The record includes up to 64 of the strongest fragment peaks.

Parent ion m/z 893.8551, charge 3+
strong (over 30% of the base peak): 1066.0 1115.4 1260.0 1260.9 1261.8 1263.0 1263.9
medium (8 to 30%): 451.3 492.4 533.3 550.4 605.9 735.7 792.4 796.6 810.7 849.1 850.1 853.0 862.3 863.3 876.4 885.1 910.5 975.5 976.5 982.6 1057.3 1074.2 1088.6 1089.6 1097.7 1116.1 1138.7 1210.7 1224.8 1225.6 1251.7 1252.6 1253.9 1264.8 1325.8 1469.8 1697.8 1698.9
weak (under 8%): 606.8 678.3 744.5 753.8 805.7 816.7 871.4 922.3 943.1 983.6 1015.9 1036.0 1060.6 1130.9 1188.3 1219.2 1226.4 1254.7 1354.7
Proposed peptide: [+304.2071]-VENTLNIHEDLDK[+304.2071]VK[+304.2071] (99%)
Chemical formula: C100[13C]21H202N24[15N]6O36
Precursor error: +0.4 ppm
Bond coverage: 11 of 14
Measured neutral mass: 2678.543 Da
Fragment annotation:
451.3 y1
533.3 b2
550.4 y2
605.9 y5²⁺
735.7 b10²⁺
792.4 b11²⁺
796.6 y8²⁺
853.0 y9²⁺
910.5 y10²⁺
975.5 b6
976.5 b6 isotope
982.6 y3
983.6 y3 isotope
1060.6 a7
1066.0 b13²⁺
1074.2 y13²⁺
1088.6 b7
1097.7 y4
1115.4 b14²⁺
1138.7 y14²⁺
1210.7 y5
1325.8 y6
1354.7 b9
1469.8 b10
1697.8 b12
1698.9 b12 isotope

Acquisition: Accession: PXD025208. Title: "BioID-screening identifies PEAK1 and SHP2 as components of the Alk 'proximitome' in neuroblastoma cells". Taxonomy: Homo sapiens. Conditions of this sample: strain: neuroblastoma cell line expressing inducible ALK-BirA*; material: cells; extract: streptavidin pull-down of biotinylated proteins. Peptides were generated by digestion with trypsin. Peptides were fragmented with CID and the spectra were recorded on Orbitrap Fusion Lumos. MS2 resolution: low (0.5 m/z tolerance).